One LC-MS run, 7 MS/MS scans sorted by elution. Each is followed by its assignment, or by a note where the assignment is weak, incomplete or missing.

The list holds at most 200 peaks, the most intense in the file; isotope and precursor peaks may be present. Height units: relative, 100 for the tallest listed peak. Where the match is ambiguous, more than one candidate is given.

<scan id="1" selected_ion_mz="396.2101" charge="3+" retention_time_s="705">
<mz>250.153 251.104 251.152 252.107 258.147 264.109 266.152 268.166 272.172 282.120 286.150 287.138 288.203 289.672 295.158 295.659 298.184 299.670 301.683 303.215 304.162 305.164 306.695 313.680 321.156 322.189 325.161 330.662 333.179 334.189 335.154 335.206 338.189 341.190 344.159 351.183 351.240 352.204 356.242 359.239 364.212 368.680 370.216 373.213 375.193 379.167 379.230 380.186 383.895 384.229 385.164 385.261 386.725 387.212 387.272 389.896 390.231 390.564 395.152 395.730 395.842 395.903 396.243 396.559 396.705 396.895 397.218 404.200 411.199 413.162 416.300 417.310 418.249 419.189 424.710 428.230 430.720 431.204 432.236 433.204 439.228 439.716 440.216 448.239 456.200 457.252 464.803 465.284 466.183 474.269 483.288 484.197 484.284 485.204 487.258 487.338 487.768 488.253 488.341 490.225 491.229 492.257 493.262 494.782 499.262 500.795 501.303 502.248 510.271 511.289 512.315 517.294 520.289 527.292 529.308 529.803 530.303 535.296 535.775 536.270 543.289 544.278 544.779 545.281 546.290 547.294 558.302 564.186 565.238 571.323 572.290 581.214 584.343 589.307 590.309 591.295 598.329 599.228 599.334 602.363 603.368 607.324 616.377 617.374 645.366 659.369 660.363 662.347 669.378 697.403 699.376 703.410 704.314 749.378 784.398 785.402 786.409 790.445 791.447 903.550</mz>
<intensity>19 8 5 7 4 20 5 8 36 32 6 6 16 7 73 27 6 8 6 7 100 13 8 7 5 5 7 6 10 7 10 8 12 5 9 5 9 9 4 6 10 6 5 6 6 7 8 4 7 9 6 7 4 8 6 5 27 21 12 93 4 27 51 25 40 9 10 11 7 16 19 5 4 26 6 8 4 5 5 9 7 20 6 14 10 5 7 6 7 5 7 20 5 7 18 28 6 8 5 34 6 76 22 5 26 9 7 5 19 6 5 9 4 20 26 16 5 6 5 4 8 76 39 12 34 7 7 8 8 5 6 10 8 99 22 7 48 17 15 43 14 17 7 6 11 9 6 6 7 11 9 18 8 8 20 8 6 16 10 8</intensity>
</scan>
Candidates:
1) VNRIDVADER, 0.99
Modifications: none | Matched intensity: 20% | From protein: Biotin/lipoic acid binding domain protein (MXAN_1110, Q1DDA3) | Stretches of unproven order: E9-R10
Peaks accounted for:
ion	m/z
y2-H2O	286.150
y2-NH3	287.138
b5^2	299.670
y2	304.162
y2 13C	305.164
b3-H2O	352.204
b3	370.216
y3	419.189
y8^2	487.258
y4	490.225
y4 13C	491.229
NRID internal	499.262
y9^2	544.278
y9^2 13C	544.779
y9^2 13C2	545.281
b5	598.329
b5 13C	599.334
b6	697.403
y6	704.314

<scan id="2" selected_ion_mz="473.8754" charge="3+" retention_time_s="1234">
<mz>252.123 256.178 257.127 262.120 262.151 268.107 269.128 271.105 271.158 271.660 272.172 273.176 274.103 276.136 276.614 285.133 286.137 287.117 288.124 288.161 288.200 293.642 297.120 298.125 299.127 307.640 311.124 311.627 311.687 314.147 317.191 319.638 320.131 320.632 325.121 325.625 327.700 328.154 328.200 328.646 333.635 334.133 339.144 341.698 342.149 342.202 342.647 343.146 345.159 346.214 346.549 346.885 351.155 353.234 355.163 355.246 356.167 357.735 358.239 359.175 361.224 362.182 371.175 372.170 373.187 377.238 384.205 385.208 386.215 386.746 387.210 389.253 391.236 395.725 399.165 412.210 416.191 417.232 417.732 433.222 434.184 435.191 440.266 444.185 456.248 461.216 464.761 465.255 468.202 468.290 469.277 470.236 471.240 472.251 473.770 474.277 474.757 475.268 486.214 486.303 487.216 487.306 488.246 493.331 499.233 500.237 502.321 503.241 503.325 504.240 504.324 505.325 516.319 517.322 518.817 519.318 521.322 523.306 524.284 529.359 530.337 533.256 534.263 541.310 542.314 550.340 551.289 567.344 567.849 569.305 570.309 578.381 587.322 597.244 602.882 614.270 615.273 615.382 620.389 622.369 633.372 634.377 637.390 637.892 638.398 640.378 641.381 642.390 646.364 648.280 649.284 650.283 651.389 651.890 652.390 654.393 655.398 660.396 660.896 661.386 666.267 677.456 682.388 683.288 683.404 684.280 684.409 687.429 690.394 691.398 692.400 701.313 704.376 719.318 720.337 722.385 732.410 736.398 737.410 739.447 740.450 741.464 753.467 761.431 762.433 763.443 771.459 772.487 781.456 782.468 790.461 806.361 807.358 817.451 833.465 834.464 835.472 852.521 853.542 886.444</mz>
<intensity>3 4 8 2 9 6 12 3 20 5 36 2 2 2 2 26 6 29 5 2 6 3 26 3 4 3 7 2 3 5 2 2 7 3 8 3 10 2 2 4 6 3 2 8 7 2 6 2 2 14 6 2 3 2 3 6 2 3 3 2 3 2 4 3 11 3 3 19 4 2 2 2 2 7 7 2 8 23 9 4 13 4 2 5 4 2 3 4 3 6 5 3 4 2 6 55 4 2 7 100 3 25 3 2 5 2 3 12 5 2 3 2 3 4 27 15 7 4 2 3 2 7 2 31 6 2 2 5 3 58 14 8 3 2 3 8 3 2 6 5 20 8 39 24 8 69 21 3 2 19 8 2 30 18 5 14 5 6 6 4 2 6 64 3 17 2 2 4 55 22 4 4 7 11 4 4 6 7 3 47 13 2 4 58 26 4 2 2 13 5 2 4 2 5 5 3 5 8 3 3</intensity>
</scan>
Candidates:
1) FHSNQSADVFHM, 0.90
Modifications: none | Matched intensity: 11% | From protein: DUF1521 domain-containing protein (MXAN_2458, Q1D9J5) | Stretches of unproven order: F1-H2, H11-M12
Peaks accounted for:
ion	m/z
b2	285.133
b2 13C	286.137
y2	287.117
y2 13C	288.124
b5-NH3^2	299.127
b5^2	307.640
b6-H2O^2	342.149
b6^2	351.155
b3	372.170
y3	434.184
y3 13C	435.191
b8^2	444.185
precursor-NH3^3	468.202
b4	486.214
b4 13C	487.216
y4	533.256
y4 13C	534.263
b5-NH3	597.244
b5	614.270
b5 13C	615.273
y5	648.280
y5 13C	649.284
y5 13C2	650.283
b6-H2O	683.288
b6-NH3	684.280
b6	701.313
y6	719.318
y7	806.361
y7 13C	807.358

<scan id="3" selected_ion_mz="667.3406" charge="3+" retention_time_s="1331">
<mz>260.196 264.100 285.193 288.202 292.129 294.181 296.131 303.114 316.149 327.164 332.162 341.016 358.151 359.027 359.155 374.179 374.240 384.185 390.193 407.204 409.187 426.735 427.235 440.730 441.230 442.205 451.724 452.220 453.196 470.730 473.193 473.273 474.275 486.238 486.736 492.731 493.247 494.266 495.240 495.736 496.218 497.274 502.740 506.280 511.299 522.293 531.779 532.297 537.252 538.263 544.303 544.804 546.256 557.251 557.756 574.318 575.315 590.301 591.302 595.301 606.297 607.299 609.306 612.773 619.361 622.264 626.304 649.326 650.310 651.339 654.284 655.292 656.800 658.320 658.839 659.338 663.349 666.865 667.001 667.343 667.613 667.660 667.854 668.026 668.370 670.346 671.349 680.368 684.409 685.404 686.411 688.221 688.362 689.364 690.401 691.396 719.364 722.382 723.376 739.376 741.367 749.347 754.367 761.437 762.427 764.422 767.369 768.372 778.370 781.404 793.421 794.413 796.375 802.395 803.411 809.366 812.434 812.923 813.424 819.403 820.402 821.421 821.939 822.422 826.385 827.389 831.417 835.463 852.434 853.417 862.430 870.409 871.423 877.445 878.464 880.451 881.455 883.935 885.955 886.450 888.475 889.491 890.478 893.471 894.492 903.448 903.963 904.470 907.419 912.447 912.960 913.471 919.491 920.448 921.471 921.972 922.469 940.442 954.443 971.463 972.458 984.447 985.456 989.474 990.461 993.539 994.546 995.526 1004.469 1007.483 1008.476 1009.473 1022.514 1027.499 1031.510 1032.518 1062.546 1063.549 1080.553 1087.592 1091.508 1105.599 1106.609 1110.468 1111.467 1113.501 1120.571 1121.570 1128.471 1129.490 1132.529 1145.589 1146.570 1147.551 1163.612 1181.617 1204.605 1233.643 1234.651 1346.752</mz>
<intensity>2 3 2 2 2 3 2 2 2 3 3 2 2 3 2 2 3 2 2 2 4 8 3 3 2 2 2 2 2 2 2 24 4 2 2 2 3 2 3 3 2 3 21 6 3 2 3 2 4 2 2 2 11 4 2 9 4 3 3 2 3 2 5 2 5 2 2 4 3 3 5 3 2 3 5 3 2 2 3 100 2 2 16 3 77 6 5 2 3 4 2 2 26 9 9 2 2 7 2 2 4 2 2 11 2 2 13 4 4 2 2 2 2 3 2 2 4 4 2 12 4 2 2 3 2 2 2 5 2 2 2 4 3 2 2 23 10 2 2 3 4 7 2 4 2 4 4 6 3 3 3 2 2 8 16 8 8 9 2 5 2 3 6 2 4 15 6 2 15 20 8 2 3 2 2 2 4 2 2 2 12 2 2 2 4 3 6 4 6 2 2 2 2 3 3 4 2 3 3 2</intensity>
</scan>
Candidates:
1) SAAETGHLLISTMNTPSAAK, 0.99
Modifications: none | Matched intensity: 43% | From protein: Twitching motility protein (MXAN_6705, Q1CXQ1) | Stretches of unproven order: S1-A2, E4-H7, P16-K20
Peaks accounted for:
ion	m/z
PSAA internal	327.164
AETG internal	359.155
b8^2	384.185
b9^2	440.730
b9^2 13C	441.230
y9-H2O^2	451.724
y9-NH3^2	452.220
y5	473.273
y5 13C	474.275
y10-H2O^2	495.240
y10-NH3^2	495.736
b10^2	497.274
b11-H2O^2	531.779
y6	574.318
b7	654.284
b7 13C	655.292
precursor^3	667.343
y7-H2O	670.346
y7-H2O 13C	671.349
y7	688.362
y7 13C	689.364
a8	739.376
b8	767.369
b8 13C	768.372
y16-H2O^2	812.434
y16-NH3^2	812.923
y16-NH3^2 13C	813.424
y8	819.403
y8 13C	820.402
y17-NH3^2	877.445
b9	880.451
b9 13C	881.455
y17^2	885.955
y17^2 13C	886.450
y18-NH3^2	912.960
y9	920.448
y18^2	921.471
y18^2 13C	921.972
y18^2 13C2	922.469
y10-H2O	989.474
y10-NH3	990.461
b10	993.539
b10 13C	994.546
y10	1007.483
b11-H2O	1062.546
b11-H2O 13C	1063.549
y11	1120.571
y11 13C	1121.570
b12-H2O	1163.612
b12	1181.617
y12	1233.643
y12 13C	1234.651

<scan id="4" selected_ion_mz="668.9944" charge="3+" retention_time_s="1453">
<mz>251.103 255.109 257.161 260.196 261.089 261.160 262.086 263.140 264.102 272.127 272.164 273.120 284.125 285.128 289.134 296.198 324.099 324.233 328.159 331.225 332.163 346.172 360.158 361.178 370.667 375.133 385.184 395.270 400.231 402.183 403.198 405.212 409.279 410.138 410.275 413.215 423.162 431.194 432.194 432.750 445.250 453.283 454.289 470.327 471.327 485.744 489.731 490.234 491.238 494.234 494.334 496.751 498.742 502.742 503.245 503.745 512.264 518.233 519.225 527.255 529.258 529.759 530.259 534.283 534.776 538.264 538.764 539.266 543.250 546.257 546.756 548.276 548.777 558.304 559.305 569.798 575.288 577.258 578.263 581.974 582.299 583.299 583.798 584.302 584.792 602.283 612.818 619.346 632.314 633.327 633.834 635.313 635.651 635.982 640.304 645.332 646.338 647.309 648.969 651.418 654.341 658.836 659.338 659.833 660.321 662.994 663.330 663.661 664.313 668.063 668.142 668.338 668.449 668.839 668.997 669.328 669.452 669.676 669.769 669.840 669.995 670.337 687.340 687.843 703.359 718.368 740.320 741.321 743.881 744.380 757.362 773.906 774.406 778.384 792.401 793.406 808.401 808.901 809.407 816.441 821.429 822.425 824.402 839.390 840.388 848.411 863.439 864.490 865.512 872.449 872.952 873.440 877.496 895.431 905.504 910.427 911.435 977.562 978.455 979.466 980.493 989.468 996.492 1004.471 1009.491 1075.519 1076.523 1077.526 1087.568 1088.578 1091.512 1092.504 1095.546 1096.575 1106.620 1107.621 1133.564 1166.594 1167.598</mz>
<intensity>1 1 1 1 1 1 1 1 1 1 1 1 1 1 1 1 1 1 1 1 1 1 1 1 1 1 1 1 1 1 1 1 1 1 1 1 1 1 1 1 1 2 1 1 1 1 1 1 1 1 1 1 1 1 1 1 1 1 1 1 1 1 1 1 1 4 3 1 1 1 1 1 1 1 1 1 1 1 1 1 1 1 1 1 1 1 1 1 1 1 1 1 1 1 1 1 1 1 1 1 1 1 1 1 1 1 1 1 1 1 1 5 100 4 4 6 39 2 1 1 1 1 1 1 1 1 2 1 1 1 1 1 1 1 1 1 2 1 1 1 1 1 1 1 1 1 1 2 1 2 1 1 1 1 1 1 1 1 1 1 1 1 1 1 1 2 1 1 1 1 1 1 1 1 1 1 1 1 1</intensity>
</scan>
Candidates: unidentified

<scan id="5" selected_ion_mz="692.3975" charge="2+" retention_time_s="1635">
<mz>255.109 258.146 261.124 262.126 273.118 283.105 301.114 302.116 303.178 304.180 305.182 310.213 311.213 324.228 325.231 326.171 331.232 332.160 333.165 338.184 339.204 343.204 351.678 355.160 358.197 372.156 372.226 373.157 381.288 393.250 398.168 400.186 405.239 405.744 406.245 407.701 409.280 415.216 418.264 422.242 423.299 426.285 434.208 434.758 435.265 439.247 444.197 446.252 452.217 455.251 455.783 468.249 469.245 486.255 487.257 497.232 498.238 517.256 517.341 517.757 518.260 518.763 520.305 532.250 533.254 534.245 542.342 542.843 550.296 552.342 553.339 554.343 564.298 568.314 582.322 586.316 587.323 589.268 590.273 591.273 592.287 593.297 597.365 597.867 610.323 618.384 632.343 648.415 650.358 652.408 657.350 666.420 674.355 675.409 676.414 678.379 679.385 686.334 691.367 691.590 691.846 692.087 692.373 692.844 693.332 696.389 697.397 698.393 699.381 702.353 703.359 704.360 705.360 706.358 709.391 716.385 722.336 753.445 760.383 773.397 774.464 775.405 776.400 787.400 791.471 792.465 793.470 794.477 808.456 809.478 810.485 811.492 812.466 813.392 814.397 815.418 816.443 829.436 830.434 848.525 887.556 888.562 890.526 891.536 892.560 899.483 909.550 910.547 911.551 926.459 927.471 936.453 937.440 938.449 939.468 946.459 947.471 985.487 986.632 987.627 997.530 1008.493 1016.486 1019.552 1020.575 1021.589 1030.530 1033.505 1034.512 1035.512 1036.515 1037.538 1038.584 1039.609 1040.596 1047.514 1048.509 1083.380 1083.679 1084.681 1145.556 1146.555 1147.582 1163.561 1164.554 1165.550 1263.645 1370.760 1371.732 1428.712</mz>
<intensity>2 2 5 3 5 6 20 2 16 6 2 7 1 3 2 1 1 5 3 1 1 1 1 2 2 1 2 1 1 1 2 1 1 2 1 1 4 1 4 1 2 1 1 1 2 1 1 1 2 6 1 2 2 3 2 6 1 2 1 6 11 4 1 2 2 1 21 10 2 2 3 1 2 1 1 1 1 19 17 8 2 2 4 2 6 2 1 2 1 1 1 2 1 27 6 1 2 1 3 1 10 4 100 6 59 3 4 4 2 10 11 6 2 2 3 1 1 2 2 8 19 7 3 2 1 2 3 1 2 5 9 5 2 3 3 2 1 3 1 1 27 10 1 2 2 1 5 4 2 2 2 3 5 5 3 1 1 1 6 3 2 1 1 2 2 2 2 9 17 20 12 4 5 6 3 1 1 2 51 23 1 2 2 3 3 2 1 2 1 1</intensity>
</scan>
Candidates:
1) N[+0.9840]GQPVLVGTVSIAK, 0.90
Modifications: deamidation on N1 | Matched intensity: 30% | From protein: Protein translocase subunit SecA (secA, Q1D1H8) | Stretches of unproven order: N1-Q3, I12-K14
Peaks accounted for:
ion	m/z
VGT internal	258.146
a3	273.118
b3-H2O	283.105
b3	301.114
b3 13C	302.116
PVL internal	310.213
PVL internal 13C	311.213
y3	331.232
b4	398.168
PVLV internal	409.280
y4	418.264
b5	497.232
b5 13C	498.238
y5	517.341
y11^2	542.342
y11^2 13C	542.843
a6	582.322
y12-H2O^2	597.365
y12-H2O^2 13C	597.867
b6	610.323
y6	618.384
y7	675.409
y7 13C	676.414
b7	709.391
y8	774.464
y9	887.556
y9 13C	888.562
y10	986.632
y10 13C	987.627
y11	1083.679
y11 13C	1084.681

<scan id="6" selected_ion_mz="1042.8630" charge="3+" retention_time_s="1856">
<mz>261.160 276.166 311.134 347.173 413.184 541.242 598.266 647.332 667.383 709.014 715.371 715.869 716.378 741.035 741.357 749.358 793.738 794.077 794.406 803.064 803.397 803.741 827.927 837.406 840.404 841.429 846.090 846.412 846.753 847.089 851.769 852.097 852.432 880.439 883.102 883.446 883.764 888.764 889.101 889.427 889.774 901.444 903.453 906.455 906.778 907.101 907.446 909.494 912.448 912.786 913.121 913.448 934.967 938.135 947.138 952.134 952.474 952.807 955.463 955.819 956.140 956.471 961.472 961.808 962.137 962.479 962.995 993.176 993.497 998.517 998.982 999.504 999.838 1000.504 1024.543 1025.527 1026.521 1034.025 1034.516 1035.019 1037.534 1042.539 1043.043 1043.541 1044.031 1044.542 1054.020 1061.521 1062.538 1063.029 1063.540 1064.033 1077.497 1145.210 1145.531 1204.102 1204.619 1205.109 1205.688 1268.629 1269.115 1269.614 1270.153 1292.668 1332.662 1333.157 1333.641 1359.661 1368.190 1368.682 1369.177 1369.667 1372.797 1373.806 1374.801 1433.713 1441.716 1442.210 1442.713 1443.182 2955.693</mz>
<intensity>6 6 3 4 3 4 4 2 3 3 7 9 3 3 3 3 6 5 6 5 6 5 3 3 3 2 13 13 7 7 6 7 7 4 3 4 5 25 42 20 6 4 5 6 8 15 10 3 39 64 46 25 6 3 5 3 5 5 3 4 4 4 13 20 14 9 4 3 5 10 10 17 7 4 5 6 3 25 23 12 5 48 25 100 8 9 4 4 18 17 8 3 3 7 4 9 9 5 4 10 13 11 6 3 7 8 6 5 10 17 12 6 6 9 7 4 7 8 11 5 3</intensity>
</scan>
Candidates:
1) EGRPVKIEGNPDHPVNQGAAGPWEQAFLL, 0.90
Modifications: none | Matched intensity: 17% | From protein: Molybdopterin oxidoreductase, iron-sulfur binding subunit (MXAN_6079, Q1CZF9) | Stretches of unproven order: E1-K6, I7-D12, P14-G18, P22-W23
Peaks accounted for:
ion	m/z
QAF internal	347.173
PWE internal	413.184
PWEQ internal	541.242
b6	667.383
b13^2	715.371
b13^2 13C	715.869
b18^2	962.995
b19^2	998.517
b20-NH3^2	1025.527
b20^2	1034.025
b21-NH3^2	1054.020
b21^2	1062.538
b23^2	1204.102
b24^2	1268.629
b12	1292.668
b25^2	1332.662
b25^2 13C	1333.157
b26-NH3^2	1359.661
b26^2	1368.190
b26^2 13C	1368.682
b26^2 13C2	1369.177
b26^2 13C3	1369.667
b27^2	1441.716
b27^2 13C	1442.210
b27^2 13C2	1442.713

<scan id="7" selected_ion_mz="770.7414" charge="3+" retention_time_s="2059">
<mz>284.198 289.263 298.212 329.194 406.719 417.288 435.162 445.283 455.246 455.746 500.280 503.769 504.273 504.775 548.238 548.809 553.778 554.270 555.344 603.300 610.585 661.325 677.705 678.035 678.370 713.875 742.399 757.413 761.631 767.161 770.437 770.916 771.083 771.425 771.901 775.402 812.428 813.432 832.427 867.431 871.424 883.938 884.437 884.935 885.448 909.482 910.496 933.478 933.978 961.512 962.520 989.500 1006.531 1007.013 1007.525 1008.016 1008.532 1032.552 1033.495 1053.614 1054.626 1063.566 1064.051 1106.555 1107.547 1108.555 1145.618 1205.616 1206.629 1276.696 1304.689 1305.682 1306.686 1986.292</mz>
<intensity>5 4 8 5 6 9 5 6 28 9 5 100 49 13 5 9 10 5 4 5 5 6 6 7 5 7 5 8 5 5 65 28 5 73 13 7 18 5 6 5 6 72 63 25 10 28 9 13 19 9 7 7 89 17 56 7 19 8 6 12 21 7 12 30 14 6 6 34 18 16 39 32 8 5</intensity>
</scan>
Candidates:
1) LALFVPEDAGAVVPPPTNPVER with a sodium ion in place of a proton (+21.982 Da); the site is not settled, 0.40
Peaks accounted for:
ion	m/z
b3	298.212
y7^2	406.719
a4	417.288
b4	445.283
y8^2	455.246
y8^2 13C	455.746
y4	500.280
y9^2	503.769
y9^2 13C	504.273
y9^2 13C2	504.775
y7	812.428
y7 13C	813.432
y17^2	883.938
y17^2 13C	884.437
y17^2 13C2	884.935
y8	909.482
y18^2	933.478
y18^2 13C	933.978
y9-NH3	989.500
y9	1006.531
y19^2	1007.013
y20^2	1063.566
b11	1106.555
b12	1205.616
b12 13C	1206.629
a13	1276.696
b13	1304.689
b13 13C	1305.682
b13 13C2	1306.686

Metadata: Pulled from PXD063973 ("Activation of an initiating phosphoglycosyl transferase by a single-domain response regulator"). Sample source (organism): Myxococcus xanthus DK 1622. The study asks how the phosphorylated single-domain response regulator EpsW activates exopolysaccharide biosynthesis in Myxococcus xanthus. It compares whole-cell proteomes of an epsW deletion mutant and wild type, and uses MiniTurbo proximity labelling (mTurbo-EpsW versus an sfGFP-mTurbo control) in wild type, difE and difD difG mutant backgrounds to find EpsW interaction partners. Experimental condition: strain: DK1622 background; material: cells. The digestion used trypsin. The instrument in this experiment was Orbitrap Exploris 480; ions were fragmented by HCD.